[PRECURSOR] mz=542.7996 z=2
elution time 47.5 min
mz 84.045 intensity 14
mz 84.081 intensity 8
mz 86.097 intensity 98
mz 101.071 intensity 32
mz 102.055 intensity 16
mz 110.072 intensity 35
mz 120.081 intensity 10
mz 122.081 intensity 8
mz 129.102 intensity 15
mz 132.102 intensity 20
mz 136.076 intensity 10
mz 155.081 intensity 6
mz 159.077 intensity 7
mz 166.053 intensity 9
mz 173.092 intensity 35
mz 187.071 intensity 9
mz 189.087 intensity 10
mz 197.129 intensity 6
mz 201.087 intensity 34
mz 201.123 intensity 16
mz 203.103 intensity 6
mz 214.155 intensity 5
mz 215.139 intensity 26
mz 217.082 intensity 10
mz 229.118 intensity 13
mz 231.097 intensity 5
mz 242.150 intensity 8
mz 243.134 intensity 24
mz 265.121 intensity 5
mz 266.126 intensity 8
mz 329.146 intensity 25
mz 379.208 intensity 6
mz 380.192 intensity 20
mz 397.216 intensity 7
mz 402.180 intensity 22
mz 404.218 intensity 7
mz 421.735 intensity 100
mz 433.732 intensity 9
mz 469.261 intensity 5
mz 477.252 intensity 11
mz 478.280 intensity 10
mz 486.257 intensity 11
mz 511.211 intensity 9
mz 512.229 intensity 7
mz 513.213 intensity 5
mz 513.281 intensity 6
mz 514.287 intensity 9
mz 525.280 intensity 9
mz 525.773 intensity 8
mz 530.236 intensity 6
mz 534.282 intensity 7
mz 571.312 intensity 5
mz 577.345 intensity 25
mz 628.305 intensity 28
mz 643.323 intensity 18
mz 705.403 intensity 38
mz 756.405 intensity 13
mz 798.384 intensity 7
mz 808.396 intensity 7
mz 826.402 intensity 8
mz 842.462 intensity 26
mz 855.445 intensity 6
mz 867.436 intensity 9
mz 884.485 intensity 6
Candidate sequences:
* LEHQVRVGF (confident)
Modifications: none | Chemical formula: C49H77N15O13 | Theoretical neutral mass: 1083.5825 Da | Mass error: +2.0 ppm | Cleavages seen: 5 of 8 | Taxon: Homo sapiens | Measured neutral mass: 1083.585 Da
Annotated peaks: {"y4": 478.280, "y5": 577.345, "y6": 705.403, "y7": 842.462, "y7++": 421.735, "y8++": 486.257, "b2": 243.134, "b3": 380.192, "y8-H2O++": 477.252, "a2": 215.139, "parent-NH3++": 534.282, "int(HQ)": 266.126, "imm(E-H2O)": 84.045, "imm(L/I)": 86.097, "imm(Q)": 101.071, "imm(E)": 102.055, "imm(H)": 110.072, "imm(F)": 120.081}
Another precursor seems to contribute: AEQILQHM[Oxidation]V (2+), giving b2 201.087, y2 265.121, b3 329.146, y3 402.180, y4 530.236, y5 643.323, y6 756.405

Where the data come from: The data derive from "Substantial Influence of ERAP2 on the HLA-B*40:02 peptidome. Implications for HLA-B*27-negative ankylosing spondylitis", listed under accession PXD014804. In terms of species, the sample is from Homo sapiens. Experimental condition: strain: HMy2.C1R transfected with HLA-B*40:02; material: B lymphoblastoid cells; extract: HLA class I-bound peptides (W6/32 immunoaffinity, acid elution). Digestion enzyme: none used. Acquisition: HCD on Q Exactive.